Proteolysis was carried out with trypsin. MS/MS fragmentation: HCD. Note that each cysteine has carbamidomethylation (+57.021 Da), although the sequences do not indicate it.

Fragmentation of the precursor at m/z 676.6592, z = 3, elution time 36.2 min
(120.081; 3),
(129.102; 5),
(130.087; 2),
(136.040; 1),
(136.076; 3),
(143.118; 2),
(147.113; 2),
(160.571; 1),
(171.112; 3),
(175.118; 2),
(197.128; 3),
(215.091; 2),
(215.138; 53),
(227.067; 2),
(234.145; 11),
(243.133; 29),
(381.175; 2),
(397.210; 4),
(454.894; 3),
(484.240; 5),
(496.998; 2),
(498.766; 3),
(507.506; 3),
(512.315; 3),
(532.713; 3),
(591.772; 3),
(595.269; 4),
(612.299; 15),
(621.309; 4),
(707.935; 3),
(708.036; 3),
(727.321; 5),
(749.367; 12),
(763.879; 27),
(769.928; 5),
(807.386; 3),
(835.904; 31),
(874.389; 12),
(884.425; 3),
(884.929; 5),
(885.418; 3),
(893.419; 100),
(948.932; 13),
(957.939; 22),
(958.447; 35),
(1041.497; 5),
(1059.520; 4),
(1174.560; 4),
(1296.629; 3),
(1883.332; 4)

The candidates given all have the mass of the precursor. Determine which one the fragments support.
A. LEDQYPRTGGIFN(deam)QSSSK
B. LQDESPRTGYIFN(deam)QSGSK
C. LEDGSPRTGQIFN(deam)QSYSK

C, that is, LEDGSPRTGQIFN(deam)QSYSK.

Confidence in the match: probable
Fragment annotation: 893.42 -> y16²⁺; 215.14 -> a2; 958.45 -> y17²⁺ 13C; 835.90 -> y15²⁺; 243.13 -> b2; 763.88 -> y13²⁺; 957.94 -> y17²⁺; 612.30 -> y5; 948.93 -> y17-H2O²⁺; 874.39 -> y7; 234.15 -> y2; 884.93 -> y16-H2O²⁺ 13C; 1041.50 -> b10; 727.32 -> y6; 129.10 -> y1-H2O; 484.24 -> y4; 595.27 -> y5-NH3; 397.21 -> y3; 120.08 -> F immonium; 884.43 -> y16-H2O²⁺; 807.39 -> y14²⁺; 136.08 -> Y immonium; 130.09 -> y1-NH3; 147.11 -> y1